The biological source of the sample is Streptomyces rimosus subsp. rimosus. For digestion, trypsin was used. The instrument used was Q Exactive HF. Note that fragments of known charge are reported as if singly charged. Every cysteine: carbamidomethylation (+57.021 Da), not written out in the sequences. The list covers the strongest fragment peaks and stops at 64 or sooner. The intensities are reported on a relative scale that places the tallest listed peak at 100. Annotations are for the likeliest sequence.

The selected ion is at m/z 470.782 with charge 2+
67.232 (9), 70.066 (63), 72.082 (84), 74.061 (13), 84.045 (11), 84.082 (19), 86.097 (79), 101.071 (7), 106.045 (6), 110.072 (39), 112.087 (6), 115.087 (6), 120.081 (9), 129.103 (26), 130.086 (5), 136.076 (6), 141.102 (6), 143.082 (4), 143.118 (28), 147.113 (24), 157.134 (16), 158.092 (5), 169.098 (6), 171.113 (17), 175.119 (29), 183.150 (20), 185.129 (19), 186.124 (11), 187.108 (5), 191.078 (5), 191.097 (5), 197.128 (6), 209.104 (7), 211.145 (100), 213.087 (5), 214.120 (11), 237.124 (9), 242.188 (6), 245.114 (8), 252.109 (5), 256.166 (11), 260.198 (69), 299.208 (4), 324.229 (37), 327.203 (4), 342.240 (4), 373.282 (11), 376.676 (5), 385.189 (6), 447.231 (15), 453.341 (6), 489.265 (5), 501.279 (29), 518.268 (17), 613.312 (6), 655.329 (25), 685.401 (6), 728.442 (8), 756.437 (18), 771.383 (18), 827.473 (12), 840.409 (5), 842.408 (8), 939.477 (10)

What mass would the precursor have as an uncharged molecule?
Result 939.549 Da; calc: (m/z − 1.00728) × 2.

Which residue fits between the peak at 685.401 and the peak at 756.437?
A gap of 71.036 fits alanine (A), residue mass 71.037.

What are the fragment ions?
175.119 [y1 +R], 501.279 [y5], 685.401 [y7 +AL], 756.437 [y8 +A], 827.473 [y9 +A], 185.129 [b2 +IA], 256.166 [b3 +A], 327.203 [b4 +A], 158.092 [y1-NH3], 157.134 [a2], 299.208 [a4], 214.120 [internal AAA], 70.066 [imm(P)], 86.097 [imm(L/I)], 112.087 [imm(R-NH3)]

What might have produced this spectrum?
{"IAAALPSAAR": "99%"}

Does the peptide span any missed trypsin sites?
The peptide contains none.